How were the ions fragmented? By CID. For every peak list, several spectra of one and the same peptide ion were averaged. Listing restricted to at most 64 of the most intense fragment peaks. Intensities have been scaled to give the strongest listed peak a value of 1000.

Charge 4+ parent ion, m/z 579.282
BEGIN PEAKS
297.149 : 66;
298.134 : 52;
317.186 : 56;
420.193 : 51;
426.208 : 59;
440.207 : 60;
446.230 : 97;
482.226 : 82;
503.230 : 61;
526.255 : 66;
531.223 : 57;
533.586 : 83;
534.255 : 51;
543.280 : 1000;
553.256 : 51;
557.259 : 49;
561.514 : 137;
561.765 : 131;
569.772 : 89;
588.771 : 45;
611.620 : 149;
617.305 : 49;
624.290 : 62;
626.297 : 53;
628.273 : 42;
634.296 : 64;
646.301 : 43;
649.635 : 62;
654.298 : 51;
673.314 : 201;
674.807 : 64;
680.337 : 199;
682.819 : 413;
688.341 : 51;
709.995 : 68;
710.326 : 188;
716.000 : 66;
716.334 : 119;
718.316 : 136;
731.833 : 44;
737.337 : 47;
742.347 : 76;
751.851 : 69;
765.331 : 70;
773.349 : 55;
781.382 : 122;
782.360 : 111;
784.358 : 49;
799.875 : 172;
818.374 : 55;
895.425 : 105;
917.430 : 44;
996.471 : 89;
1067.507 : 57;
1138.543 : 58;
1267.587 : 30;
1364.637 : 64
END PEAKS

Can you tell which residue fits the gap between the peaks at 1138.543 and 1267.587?
The gap comes to 129.044. The residue that fits is glutamate (E), residue mass 129.043.

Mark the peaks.
y5 at 543.280 | y13 2+ at 682.819 | y19 3+ at 673.314 | y6 at 680.337 | b14 2+ at 710.326 | y15 2+ at 799.875 | y17 3+ at 611.620 | y21 4+ at 561.514 | y21 4+ isotope at 561.765 | y7 at 781.382 | b7 at 716.334 | y8 at 895.425 | y4 at 446.230 | y9 at 996.471 | y11 2+ at 569.772 | y15 3+ at 533.586 | b5 at 482.226 | y14-H2O 2+ at 742.347 | y5-NH3 at 526.255 | y20 3+ at 716.000 | b3 at 297.149 | y13 at 1364.637 | y12 2+ at 634.296 | y18 3+ at 649.635 | b12 2+ at 624.290 | b13 3+ at 440.207 | y11 at 1138.543 | y10 at 1067.507 | y3 at 317.186 | int PEA at 298.134 | int ANPH at 420.193 | a7 at 688.341 | y10 2+ at 534.255 | b11 2+ at 588.771 | y12 at 1267.587

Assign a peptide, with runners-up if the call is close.
APQANPHPHPEAATNTHPEAAR (confidence 99%)